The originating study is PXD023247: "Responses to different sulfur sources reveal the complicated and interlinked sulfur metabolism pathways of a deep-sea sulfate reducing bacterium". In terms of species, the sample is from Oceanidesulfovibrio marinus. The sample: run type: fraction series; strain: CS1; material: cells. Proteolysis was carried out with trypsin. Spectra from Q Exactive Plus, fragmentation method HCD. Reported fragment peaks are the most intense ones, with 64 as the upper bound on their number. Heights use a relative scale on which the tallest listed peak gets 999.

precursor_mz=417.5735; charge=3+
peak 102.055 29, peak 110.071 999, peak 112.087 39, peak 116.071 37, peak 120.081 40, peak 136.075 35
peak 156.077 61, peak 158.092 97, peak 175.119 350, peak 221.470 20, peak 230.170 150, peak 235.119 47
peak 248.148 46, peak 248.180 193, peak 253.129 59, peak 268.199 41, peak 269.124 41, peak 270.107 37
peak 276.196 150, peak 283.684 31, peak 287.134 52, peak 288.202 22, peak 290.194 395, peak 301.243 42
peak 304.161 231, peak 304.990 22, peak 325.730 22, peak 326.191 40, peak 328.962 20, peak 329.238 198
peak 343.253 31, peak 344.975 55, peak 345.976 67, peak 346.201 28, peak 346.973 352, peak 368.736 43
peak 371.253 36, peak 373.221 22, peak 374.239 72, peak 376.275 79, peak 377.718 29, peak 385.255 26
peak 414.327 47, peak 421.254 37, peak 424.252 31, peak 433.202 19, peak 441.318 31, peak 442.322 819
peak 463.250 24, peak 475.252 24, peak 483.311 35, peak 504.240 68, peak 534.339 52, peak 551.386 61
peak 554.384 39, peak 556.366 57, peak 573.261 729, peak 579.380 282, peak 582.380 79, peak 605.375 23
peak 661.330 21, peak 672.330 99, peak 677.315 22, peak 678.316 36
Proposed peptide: [+229.1629]-VIHVS[-18.0106]AEER
How sure: probable
PTMs: a TMT 6/10/11-plex tag on the N-terminus and dehydration on S5; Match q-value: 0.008; Protein: Small ribosomal subunit protein bS1 (DQK91_03295, A0A6P1ZKT8); Residues: 521-529; Observed mass: 1249.699 Da
Annotation: {"102.055": "E immonium", "110.071": "H immonium", "112.087": "R-NH3 immonium", "158.092": "y1-NH3", "175.119": "y1", "230.170": "whole tag", "270.107": "int(S[-18.0106]AE)", "287.134": "y5 2+", "290.194": "b3 2+", "301.243": "a1", "304.161": "y2", "329.238": "b1", "374.239": "b5 2+", "414.327": "a2", "433.202": "y3", "442.322": "b2", "504.240": "y4", "551.386": "a3", "573.261": "y5", "579.380": "b3", "672.330": "y6"}